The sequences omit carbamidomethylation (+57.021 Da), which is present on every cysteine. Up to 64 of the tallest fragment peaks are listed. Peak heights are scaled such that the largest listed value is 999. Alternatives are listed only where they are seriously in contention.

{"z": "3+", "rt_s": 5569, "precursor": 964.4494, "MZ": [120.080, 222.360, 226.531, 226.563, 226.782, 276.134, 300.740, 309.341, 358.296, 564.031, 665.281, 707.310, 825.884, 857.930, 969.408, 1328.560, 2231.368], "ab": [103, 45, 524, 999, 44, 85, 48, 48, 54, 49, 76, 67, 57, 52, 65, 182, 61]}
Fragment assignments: {"imm(F)": 120.080, "b2": 276.134, "y5": 707.310, "y7": 969.408, "y10": 1328.560}
Peptide call: FQNVFKENVGSEAIPFDFDCDWVK [60%]; alternatively none of these [40%]

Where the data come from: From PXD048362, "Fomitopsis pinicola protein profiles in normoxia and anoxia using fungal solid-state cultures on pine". Sample species: Fomitopsis pinicola. The proteins had been digested by trypsin. Data acquired on Orbitrap Exploris 480.